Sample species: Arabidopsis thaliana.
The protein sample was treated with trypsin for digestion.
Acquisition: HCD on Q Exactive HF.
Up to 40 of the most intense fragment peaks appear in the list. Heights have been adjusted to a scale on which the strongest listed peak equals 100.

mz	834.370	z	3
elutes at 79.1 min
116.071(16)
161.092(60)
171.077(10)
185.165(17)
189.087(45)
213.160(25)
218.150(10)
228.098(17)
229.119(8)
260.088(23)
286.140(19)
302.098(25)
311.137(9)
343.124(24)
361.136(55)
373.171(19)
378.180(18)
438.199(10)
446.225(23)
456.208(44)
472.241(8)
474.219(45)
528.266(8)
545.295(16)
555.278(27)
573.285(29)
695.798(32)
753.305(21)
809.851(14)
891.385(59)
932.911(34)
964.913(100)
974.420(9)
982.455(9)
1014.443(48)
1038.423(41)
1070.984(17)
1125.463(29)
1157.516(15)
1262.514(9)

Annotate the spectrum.
- y2 +AK, 218.150
- y3 +C[+57.0215], 378.180
- y9, 1038.423
- y10 +S, 1125.463
- y11 +H, 1262.514
- y13^2 +GA, 695.798
- y14^2 +D, 753.305
- y15^2 +L, 809.851
- y16^2 +Y, 891.385
- y17^2 +F, 964.913
- y18^2 +V, 1014.443
- y19^2 +L, 1070.984
- b2 +TS, 189.087
- b4 +GD, 361.136
- b5 +L, 474.219
- b6 +V, 573.285
- y9-64, 974.420
- y17-64^2, 932.911
- b2-18, 171.077
- b3-18, 228.098
- b4-18, 343.124
- b5-18, 456.208
- b6-18, 555.278
- a2, 161.092
- a5, 446.225
- a6, 545.295
- internal-LV-28, 185.165
- internal-LV, 213.160
- internal-DL, 229.119
- internal-SGD, 260.088
- internal-GDL, 286.140
- internal-FY, 311.137
- internal-SGDL, 373.171

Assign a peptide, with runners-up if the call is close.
{"TSGDLVFYLDGAHSPESM[+15.9949]EAC[+57.0215]AK": "99%"}

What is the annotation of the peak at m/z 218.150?
That peak, m/z 218.150, is y2: the last 2 residues (AK), charge 1+.